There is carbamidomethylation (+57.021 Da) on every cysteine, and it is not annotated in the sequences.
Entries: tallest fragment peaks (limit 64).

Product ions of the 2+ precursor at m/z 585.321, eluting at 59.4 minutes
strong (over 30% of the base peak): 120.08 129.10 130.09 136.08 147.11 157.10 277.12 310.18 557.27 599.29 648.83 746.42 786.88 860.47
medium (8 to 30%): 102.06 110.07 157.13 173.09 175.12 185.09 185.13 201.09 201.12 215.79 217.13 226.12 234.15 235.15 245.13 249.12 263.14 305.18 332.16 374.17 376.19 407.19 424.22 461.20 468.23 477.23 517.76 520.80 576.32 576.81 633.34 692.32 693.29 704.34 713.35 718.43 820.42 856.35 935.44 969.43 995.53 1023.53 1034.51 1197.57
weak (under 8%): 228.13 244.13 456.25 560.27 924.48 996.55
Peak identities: 147.11 = y1 +K | 310.18 = y2 +Y | 424.22 = y3 +N | 520.80 = y8^2+ | 633.34 = b5 | 746.42 = b6 +L | 860.47 = b7 +N | 1023.53 = b8 +Y | 129.10 = y1-H2O | 130.09 = y1-NH3 | 407.19 = y3-NH3 | 102.06 = a1 | 718.43 = a6 | 995.53 = a8 | 576.32 = p-H2O^2+ | 576.81 = p-NH3^2+ | 120.08 = imm. F | 136.08 = imm. Y
Peptide call: ERFTVLNYK
Confidence: confident
Close rivals: none close
PTMs: none | Chemical formula: C54H84N14O15 | Monoisotopic mass: 1168.6241 Da | Cleavages seen: 5 of 8 | Protein: Prostaglandin reductase 2 (Ptgr2, Q8VDQ1) | Location: 285-293 | Species: Mus musculus | Precursor neutral mass: 1168.627 Da | Stretches of unproven order: R2-V5
Likely interfering peptide: SPFEVYVDKSQGDASK (3+, m/z 586.29): 185.09 = b2 | 234.15 = y2 | 305.18 = y3 | 332.16 = b3 | 461.20 = b4 | 477.23 = y5 | 560.27 = b5 | 692.32 = y7 | 820.42 = y8 | 935.44 = y9 | 1034.51 = y10

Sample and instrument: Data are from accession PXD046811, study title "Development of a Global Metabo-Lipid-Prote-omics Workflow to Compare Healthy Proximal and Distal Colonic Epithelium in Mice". In terms of species, the sample is from Mus musculus. Sample details: genotype: wild type; health: healthy. The digestion used trypsin. Instrument = Q Exactive HF-X; fragmentation = HCD.